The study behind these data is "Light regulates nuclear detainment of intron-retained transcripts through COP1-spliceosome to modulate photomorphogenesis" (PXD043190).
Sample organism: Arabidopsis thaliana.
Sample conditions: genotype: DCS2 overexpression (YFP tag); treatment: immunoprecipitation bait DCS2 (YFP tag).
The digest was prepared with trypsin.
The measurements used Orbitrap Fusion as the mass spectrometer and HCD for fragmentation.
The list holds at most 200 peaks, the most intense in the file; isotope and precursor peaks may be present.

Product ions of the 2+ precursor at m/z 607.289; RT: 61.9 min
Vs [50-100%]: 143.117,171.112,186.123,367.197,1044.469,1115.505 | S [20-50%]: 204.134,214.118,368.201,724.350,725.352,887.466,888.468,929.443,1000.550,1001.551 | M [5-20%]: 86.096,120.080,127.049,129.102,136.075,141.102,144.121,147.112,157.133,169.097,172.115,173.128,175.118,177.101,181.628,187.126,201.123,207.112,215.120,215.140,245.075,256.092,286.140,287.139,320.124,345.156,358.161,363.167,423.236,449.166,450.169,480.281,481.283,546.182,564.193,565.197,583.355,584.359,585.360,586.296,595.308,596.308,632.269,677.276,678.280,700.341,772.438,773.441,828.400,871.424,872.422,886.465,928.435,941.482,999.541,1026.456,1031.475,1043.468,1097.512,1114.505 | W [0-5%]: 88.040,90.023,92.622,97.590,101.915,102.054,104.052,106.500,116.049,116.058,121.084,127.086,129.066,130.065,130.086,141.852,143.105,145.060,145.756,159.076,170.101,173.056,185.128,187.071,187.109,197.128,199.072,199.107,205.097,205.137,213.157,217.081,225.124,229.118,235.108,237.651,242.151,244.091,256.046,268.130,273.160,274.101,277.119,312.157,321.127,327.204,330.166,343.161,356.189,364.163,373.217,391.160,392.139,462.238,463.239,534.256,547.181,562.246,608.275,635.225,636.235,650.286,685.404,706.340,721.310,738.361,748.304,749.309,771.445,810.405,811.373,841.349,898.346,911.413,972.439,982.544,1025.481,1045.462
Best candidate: VADGFEDIYGK
Confidence in the match: very strong, 99%
PTMs: none
Formula: C55H80N12O19
Theoretical neutral mass: 1212.5663 Da
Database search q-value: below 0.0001
Neutral mass: 1212.563 Da
Order not fixed by the main ion series: none
Interpreted peaks:
Imm-L/I 86.096
Imm-D 88.040
Imm-E 102.054
Imm-F 120.080
Imm-F 13C 121.084
y1-H2O 129.102
y1-NH3 130.086
Imm-Y 136.075
a2 143.117
a2 13C 144.121
y1 147.112
b2 171.112
b2 13C 172.115
y2-H2O 186.123
y2-NH3 187.109
y2-H2O 13C 187.126
y2 204.134
y2 13C 205.137
internal-ADG 244.091
b3-H2O 268.130
b3 286.140
internal-DGF 320.124
internal-DGF 13C 321.127
b4 343.161
internal-EDI 358.161
y3 367.197
y3 13C 368.201
internal-ADGF 391.160
internal-DGFE 449.166
y4 480.281
y5 595.308
y6-H2O 706.340
y6 724.350
y7 871.424
y8-NH3 911.413
y8 928.435
y9 1043.468
y10 1114.505
Probably co-isolated: GSELQNYFTR, charge 2, m/z 607.79; its peaks: b2 145.060, y1 175.118, b3 274.101, y3 423.236, y4 586.296, y5 700.341, y6 828.400, y7 941.482